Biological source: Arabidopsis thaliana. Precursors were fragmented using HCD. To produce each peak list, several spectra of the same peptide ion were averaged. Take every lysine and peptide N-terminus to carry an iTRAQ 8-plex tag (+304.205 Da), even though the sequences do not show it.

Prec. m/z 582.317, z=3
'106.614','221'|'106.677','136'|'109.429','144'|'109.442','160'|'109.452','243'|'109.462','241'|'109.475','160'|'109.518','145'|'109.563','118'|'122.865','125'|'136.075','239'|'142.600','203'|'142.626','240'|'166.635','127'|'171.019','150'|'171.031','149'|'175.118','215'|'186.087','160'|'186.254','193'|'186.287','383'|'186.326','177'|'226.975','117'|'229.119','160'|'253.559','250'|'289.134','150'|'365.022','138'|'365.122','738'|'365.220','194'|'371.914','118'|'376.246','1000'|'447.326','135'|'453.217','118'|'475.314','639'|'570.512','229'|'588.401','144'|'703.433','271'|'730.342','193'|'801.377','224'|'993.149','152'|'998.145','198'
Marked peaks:
175.118,y1
453.217,y3
730.342,y5
801.377,y6
376.246,b1
475.314,b2
588.401,b3
703.433,b4
289.134,y2-NH3
447.326,a2
136.075,Y immonium
First choice: AVLDQLANYFMR, probability 99%
Chemical formula: C72[13C]7H125N20[15N]O21S; Monoisotopic mass: 1743.9285 Da; Intensity explained: 37%; Backbone bonds with an ion: 8 of 11; Stretches of unproven order: Q5-L6, N8-Y9, F10-M11